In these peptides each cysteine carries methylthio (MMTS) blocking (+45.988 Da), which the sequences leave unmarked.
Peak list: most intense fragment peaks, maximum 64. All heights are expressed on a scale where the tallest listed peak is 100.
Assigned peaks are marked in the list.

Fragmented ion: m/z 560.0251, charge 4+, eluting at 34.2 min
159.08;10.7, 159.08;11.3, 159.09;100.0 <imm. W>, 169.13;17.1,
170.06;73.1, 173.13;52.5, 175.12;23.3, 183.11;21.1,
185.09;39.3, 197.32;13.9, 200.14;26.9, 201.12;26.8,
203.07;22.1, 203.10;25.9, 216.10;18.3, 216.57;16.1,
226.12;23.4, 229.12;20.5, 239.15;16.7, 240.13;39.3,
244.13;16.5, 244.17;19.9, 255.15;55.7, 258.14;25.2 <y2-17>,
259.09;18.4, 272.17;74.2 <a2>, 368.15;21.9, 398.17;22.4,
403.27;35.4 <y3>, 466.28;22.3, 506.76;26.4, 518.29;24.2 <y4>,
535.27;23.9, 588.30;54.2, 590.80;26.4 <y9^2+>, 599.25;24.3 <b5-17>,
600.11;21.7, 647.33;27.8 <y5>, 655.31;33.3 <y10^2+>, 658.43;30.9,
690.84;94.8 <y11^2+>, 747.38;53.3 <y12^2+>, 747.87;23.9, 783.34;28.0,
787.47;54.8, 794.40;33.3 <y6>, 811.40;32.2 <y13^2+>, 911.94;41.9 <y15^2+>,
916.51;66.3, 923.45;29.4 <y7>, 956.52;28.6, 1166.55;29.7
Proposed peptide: WLDSNQLAEKEEFEDKQK (prob. 0.99)
Modified residues: none
Elemental formula: C98H149N25O35
Calculated monoisotopic mass: 2236.0648 Da
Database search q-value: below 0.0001
Measured neutral mass: 2236.071 Da
Stretches of unproven order: W1-D3, S4-N5, K10-E11, K16-K18

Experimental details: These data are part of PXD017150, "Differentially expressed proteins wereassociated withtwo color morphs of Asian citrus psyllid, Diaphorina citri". Sample source (organism): Diaphorina citri. Enzyme: trypsin. Mass spectrometer used: Q Exactive.